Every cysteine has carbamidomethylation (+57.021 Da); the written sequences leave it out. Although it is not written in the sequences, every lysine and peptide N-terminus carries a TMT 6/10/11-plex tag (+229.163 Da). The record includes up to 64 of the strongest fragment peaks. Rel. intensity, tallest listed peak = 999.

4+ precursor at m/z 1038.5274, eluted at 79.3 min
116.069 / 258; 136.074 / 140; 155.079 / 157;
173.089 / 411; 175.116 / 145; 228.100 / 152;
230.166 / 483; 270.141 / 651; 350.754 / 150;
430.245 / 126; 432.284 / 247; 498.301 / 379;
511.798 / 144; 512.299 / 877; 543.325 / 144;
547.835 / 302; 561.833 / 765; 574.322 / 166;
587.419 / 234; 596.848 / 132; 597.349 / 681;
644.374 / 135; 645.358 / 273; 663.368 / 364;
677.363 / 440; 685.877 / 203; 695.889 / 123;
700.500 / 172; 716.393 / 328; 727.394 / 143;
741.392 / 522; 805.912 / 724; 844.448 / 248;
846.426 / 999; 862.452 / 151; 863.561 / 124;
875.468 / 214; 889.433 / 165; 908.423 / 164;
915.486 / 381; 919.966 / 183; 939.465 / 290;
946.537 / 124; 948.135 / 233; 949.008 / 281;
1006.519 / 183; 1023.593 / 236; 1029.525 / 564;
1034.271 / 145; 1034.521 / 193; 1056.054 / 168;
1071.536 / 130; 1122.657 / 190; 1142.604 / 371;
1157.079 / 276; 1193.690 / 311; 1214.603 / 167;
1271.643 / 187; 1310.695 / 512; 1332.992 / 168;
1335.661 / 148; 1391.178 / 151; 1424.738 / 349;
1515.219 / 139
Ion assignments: y1 +R at 175.12, y5 at 574.32, y6 +A at 645.36, y7 +A at 716.39, y8 +Q at 844.45, y9 +A at 915.49, y10 +N at 1029.53, y11 +L at 1142.60, y13 +PA at 1310.70, y14 +N at 1424.74, y16^2 +KD at 949.01, y17^2 +D at 1006.52, y18^2 +V at 1056.05, y20^2 +SD at 1157.08, y21^2 +D at 1214.60, y23^2 +EL at 1335.66, y26^2 +ACQ at 1515.22, b1 +K at 587.42, b2 +I at 700.50, b2^2 at 350.75, b3 +Y at 863.56, b3^2 at 432.28, b4 +C at 1023.59, b4^2 at 512.30, b5 +V at 1122.66, b5^2 at 561.83, b6 +A at 1193.69, b6^2 at 597.35, b7^2 +C at 677.36, b8^2 +Q at 741.39, b9^2 +E at 805.91, b10^2 +L at 862.45, b11^2 +D at 919.97, y24-NH3^2 at 1391.18, precursor-NH3^4 at 1034.27, Y immonium at 136.07, cleaved tag at 230.17, precursor-NH3^4 isotope at 1034.52
Putative peptide: KIYCVACQELDSDVDKDNPALNAQAALSQAR, probability 0.99
Molecular formula: C168[13C]12H295N46[15N]3O58S2
Mass error: -14.2 ppm
Backbone bonds with an ion: 24 of 30
Order taken from the database: S12-D13, K16-D17, P19-A20, L27-A30

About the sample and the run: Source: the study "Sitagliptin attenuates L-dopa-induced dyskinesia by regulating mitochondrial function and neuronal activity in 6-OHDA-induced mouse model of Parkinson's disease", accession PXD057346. The specimen is from Mus musculus. Conditions of this sample: run type: fraction series; material: striatum; mixed conditions: vehicle + L-dopa and sitagliptin + L-dopa; fraction: fraction 05. Protease: trypsin. Instrument used: Orbitrap Exploris 240. Fragmentation used: HCD.